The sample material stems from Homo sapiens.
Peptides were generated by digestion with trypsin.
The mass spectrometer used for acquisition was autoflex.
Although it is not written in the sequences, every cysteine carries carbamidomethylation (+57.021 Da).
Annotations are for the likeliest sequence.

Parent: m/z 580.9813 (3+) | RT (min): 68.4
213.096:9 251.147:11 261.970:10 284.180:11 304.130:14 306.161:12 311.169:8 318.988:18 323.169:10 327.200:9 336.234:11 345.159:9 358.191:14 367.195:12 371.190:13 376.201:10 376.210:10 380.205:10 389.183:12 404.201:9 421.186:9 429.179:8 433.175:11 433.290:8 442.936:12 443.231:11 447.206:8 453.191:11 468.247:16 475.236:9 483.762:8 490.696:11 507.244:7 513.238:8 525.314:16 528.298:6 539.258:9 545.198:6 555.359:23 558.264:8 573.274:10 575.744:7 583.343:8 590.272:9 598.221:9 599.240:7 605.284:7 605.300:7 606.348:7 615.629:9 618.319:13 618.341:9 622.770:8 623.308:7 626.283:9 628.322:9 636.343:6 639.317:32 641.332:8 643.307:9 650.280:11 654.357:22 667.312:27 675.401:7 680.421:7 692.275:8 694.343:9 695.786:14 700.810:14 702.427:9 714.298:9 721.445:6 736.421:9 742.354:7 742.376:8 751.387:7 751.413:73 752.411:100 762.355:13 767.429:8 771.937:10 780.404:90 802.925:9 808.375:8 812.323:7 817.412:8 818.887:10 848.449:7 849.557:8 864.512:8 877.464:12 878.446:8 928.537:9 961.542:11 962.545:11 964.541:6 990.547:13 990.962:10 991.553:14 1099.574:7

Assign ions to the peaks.
525.314 is y4, 654.357 is y5 +E, 751.413 is y6 +P, 376.210 is y6^2, 961.542 is y8 +PL, 606.348 is y10^2 +HL, 736.421 is y12^2 +FL, 771.937 is y13^2 +A, 667.312 is b6, 780.404 is b7 +L, 877.464 is b8 +P, 990.547 is b9 +L, 636.343 is y5-H2O, 513.238 is b5-NH3, 650.280 is b6-NH3, 752.411 is a7, 962.545 is a9, 371.190 is int EQI, 468.247 is int LPEQ, 991.553 is b9 iso1

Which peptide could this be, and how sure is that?
[-17.0265]-QSAFLHLPLPEQIHK [confident]